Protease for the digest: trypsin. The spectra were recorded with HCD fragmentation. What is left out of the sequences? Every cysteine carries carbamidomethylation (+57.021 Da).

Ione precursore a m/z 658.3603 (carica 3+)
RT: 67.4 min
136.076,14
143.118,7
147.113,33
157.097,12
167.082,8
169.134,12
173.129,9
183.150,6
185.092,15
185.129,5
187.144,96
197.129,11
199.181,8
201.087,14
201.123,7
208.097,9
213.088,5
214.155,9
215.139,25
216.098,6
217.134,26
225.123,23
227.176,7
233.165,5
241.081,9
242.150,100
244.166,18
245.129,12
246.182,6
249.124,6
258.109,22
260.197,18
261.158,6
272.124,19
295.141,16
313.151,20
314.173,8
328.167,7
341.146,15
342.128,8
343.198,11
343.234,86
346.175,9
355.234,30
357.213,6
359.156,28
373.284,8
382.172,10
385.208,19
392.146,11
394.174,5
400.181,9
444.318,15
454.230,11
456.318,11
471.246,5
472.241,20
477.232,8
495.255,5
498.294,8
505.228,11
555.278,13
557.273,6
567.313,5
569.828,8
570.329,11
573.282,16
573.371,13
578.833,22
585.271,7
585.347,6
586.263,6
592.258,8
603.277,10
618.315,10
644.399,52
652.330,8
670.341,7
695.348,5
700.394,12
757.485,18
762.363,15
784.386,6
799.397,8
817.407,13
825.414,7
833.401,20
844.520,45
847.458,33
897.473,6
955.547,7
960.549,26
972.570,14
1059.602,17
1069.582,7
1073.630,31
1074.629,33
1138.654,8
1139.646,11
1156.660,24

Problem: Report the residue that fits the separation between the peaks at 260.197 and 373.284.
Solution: The gap equals 113.087 and corresponds to leucine or isoleucine (L/I), which has a residue mass of 113.084.

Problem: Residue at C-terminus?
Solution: Lysine [K].

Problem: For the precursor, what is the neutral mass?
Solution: 1972.059 Da. Working: subtract the proton mass 1.00728 from the m/z, then multiply by 3.

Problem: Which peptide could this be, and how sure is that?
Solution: TIQETPFPSQSIAEALIK
Est. probability: 0.99

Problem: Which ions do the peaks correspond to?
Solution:
* 147.113 = y1
* 187.144 = y3++
* 197.129 = b2-H2O
* 215.139 = b2
* 260.197 = y2
* 272.124 = int(AEA)
* 295.141 = int(PSQ-H2O)
* 313.151 = int(PSQ)
* 314.173 = int(IAE)
* 328.167 = int(TPF-H2O)
* 341.146 = int(QET-H2O)
* 343.198 = b3
* 346.175 = int(TPF)
* 359.156 = int(QET)
* 373.284 = y3
* 385.208 = int(IAEA)
* 400.181 = int(PSQS)
* 444.318 = y4
* 454.230 = b4-H2O
* 472.241 = b4
* 555.278 = b5-H2O
* 557.273 = int(PFPSQ)
* 569.828 = y11-H2O++
* 570.329 = y11-H2O++ isotope
* 578.833 = y11++
* 644.399 = y6
* 652.330 = b6-H2O
* 670.341 = b6
* 757.485 = y7
* 799.397 = b7-H2O
* 817.407 = b7
* 844.520 = y8
* 955.547 = y9-NH3
* 972.570 = y9
* 1059.602 = y10
* 1138.654 = y11-H2O
* 1156.660 = y11
Probably mixed in: LQLLFDEIPVK/2 at m/z 657.89, with b2 242.150, y2 246.182, y3 343.234, b3 355.234, y4 456.318, y6 700.394, y7 847.458, y9 1073.630